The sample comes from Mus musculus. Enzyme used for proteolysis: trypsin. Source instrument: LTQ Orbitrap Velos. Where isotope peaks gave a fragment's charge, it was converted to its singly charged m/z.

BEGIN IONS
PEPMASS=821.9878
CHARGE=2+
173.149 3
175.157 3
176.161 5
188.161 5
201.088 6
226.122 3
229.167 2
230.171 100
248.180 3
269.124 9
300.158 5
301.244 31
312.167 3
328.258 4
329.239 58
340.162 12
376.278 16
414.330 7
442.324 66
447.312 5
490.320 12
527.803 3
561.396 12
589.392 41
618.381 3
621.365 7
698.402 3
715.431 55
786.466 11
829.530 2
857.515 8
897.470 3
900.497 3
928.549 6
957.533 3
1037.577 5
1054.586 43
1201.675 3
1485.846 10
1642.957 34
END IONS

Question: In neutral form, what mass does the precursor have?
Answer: 1641.961 Da [(m/z − 1.00728) × 2].

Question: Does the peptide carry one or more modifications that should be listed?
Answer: Yes: a TMT 6/10/11-plex tag on the N-terminus and a TMT 6/10/11-plex tag on K11.

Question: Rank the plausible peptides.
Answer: (+229.16)-VLFPGNAPQNK(+229.16), 99%

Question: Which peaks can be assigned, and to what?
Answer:
y1	376.278
y2	490.320
y3	618.381
y4	715.431
y5	786.466
y7	957.533
y8	1054.586
y8++	527.803
b1	329.239
b2	442.324
b3	589.392
b6	857.515
b7	928.549
y4-NH3	698.402
a1	301.244
a2	414.330
a3	561.396
int. PGN	269.124
int. PQN	340.162
tag ion	230.171

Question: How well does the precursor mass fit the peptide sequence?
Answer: Theoretical m/z = 821.9877, thus error = +0.1 ppm.

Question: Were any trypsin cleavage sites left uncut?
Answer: None present.

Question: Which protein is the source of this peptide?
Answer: Microtubule-associated protein 1A (Map1a, Q9QYR6), residues 265 to 275.

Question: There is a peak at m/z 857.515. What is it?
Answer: You are looking at b6 at m/z 857.515, which corresponds to the first 6 residues (VLFPGN), charge 1+.